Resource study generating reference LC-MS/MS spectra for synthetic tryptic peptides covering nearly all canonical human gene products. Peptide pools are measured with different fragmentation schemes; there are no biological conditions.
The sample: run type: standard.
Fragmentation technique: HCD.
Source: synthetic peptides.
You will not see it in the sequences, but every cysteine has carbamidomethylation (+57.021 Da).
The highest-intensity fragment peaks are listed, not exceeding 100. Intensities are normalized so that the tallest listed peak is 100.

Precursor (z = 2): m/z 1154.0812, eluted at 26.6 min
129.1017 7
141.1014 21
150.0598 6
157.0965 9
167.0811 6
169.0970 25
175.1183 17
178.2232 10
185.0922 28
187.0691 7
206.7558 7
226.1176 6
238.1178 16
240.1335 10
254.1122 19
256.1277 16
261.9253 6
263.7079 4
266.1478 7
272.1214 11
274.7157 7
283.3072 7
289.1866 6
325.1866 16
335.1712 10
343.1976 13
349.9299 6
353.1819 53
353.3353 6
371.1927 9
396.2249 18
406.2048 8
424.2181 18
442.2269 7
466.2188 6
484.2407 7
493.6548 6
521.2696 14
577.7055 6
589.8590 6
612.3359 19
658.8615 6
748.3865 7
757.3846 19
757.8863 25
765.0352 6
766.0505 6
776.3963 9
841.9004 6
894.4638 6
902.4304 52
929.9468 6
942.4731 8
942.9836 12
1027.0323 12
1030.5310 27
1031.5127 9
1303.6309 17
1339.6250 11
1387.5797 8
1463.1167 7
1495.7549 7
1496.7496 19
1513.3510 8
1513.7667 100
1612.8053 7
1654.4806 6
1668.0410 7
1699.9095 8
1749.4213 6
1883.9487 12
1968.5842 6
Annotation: 141.1014 a2, 157.0965 internal PS-CO, 167.0811 internal PS-H2O, 169.0970 b2, 175.1183 y1, 185.0922 internal PS, 238.1178 b3-H2O, 254.1122 internal PSS-H2O, 256.1277 b3, 266.1478 internal PAP, 272.1214 internal PSS, 325.1866 a4, 335.1712 b4-H2O, 353.1819 b4, 371.1927 internal PSSV, 396.2249 a5, 406.2048 b5-H2O, 424.2181 b5, 442.2269 internal SEKP, 484.2407 internal PLGSE, 521.2696 b6, 612.3359 internal PLGSEK, 748.3865 y14-H2O++, 757.3846 y14++, 757.8863 y14++ M+1, 776.3963 b9-H2O, 902.4304 y8, 942.4731 y18++, 1030.5310 y9, 1303.6309 y12, 1495.7549 y14-H2O, 1496.7496 y14-NH3, 1513.7667 y14, 1612.8053 y15, 1883.9487 y18
Match: APSPAPSSVPLGSEKPSNVSQDR
Assignment confidence: 0.99
Modified residues: none | Elemental formula: C97H159N29O36 | Mass error: -1.0 ppm | Bond coverage: 11 of 22 | Observed mass: 2306.148 Da